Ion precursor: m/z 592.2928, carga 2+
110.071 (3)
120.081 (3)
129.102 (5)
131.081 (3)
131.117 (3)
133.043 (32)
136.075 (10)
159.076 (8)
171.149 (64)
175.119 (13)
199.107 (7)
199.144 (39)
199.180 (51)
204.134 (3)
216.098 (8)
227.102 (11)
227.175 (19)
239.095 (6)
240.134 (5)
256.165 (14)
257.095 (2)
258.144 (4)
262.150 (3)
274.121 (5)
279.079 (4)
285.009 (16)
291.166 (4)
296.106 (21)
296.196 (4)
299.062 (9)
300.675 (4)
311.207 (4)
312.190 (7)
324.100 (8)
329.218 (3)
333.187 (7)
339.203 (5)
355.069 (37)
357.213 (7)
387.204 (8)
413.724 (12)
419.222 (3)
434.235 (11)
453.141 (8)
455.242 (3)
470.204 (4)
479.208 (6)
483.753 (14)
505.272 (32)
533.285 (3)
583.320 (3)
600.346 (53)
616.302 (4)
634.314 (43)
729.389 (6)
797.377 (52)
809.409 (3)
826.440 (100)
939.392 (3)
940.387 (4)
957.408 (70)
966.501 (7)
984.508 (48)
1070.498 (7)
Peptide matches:
1) LLC(cam)YEATASR 99%
Mods: carbamidomethylation on C3
Elemental formula: C50H82N14O17S
Matched intensity: 40%
Measured neutral mass: 1182.571 Da
Residues the ladder does not order: none
Matched peaks:
110.071 (3) (?)
120.081 (3) (?)
129.102 (5) (?)
131.081 (3) (?)
131.117 (3) (?)
133.043 (32) (immonium C(cam))
136.075 (10) (immonium Y)
159.076 (8) (?)
171.149 (64) (?)
175.119 (13) (y1)
199.107 (7) (?)
199.144 (39) (?)
199.180 (51) (a2)
204.134 (3) (?)
216.098 (8) (?)
227.102 (11) (?)
227.175 (19) (b2)
239.095 (6) (?)
240.134 (5) (?)
256.165 (14) (?)
257.095 (2) (?)
258.144 (4) (?)
262.150 (3) (y2)
274.121 (5) (?)
279.079 (4) (?)
285.009 (16) (?)
291.166 (4) (?)
296.106 (21) (?)
296.196 (4) (?)
299.062 (9) (?)
300.675 (4) (?)
311.207 (4) (?)
312.190 (7) (?)
324.100 (8) (?)
329.218 (3) (?)
333.187 (7) (y3)
339.203 (5) (?)
355.069 (37) (?)
357.213 (7) (?)
387.204 (8) (b3)
413.724 (12) (?)
419.222 (3) (?)
434.235 (11) (y4)
453.141 (8) (int(C(cam)YE))
455.242 (3) (?)
470.204 (4) (y8-H2O²⁺)
479.208 (6) (y8²⁺)
483.753 (14) (?)
505.272 (32) (y5)
533.285 (3) (?)
583.320 (3) (?)
600.346 (53) (?)
616.302 (4) (y6-H2O)
634.314 (43) (y6)
729.389 (6) (?)
797.377 (52) (y7)
809.409 (3) (?)
826.440 (100) (?)
939.392 (3) (y8-H2O)
940.387 (4) (y8-NH3)
957.408 (70) (y8)
966.501 (7) (?)
984.508 (48) (?)
1070.498 (7) (y9)
Looks chimeric with: VVGTPEPSLGAR (2+, m/z 591.83): 199.144 b2, 256.165 b3, 357.213 b4, 600.346 y6, 729.389 y7, 826.440 y8, 984.508 y10

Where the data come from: The sample comes from Homo sapiens. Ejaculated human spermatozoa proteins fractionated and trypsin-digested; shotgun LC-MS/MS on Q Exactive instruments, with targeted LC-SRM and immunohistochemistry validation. Sample details: material: ejaculated spermatozoa. The peptide ions were fragmented by HCD.